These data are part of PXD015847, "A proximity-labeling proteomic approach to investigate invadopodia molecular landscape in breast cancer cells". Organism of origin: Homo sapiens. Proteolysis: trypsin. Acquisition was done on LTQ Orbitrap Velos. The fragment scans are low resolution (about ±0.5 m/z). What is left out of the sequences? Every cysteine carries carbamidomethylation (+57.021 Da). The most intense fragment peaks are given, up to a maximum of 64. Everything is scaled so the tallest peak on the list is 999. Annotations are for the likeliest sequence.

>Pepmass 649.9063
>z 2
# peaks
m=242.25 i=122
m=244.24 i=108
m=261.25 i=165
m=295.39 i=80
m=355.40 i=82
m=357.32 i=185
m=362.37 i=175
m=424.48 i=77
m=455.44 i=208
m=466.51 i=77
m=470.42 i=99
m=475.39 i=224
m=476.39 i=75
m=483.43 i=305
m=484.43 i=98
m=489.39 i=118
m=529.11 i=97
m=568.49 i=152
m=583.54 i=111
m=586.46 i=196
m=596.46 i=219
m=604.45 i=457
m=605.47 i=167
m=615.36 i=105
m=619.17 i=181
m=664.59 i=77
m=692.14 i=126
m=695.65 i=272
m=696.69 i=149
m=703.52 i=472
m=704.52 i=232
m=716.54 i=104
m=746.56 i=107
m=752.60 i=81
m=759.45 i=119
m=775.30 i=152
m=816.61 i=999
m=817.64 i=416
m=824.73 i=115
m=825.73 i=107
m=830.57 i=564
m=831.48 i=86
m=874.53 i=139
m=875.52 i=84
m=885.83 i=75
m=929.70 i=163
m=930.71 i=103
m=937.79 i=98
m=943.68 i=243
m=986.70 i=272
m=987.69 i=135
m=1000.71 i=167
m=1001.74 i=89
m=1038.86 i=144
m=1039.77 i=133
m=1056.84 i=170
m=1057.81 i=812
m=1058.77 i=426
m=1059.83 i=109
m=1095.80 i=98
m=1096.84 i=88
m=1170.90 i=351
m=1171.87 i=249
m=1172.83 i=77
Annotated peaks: none made
Best candidate: no confident match
Observed mass: 1297.798 Da